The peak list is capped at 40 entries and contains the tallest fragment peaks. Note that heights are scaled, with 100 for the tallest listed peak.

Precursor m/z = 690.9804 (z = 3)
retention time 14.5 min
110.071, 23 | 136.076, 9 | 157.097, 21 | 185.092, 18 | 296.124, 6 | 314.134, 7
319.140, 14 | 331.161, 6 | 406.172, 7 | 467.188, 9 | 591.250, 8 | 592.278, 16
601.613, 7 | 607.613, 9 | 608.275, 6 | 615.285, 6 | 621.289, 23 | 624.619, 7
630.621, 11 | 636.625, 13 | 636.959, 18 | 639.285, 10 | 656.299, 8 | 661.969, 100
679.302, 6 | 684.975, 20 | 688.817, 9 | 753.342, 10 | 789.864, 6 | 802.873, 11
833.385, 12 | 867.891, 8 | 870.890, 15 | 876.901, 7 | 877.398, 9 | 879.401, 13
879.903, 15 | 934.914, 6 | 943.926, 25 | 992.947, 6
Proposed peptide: SPEH(+15.99)VEVYERTHGQSHY
Confidence in the match: 0.90
Alternatives: -
Theoretical neutral mass: 2069.9191 Da; Error: +0.1 ppm; Species: Homo sapiens; Precursor neutral mass: 2069.919 Da; Order not shown by the fragments: Y8-H12, G13-Q14, H16-Y17
Fragment matches: y16^3 at 661.969 | y15^2 at 943.926 | immonium H at 110.071 | a2 at 157.097 | precursor-18^3 at 684.975 | b2 at 185.092 | y14^2 13C at 879.903 | y14-17^2 at 870.890 | y2 at 319.140 | y14^2 at 879.401 | b14^2 at 833.385 | y13^2 at 802.873 | y10^2 at 639.285 | y12^2 at 753.342 | b4 at 467.188 | immonium Y at 136.076 | b15^2 13C at 877.398 | y11^2 at 688.817 | y5 at 591.250 | b15-18^2 at 867.891 | y3 at 406.172 | b3 at 314.134 | b15^2 at 876.901 | y15-18^2 at 934.914 | b3-18 at 296.124

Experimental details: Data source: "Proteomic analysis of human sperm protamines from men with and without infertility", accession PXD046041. Sample from Homo sapiens. Sample conditions: material: sperm; extract: acid-extracted protamines, gel bands of protamine 1 and 2. The protease used was chymotrypsin. Mass spectrometer: Orbitrap Fusion Lumos.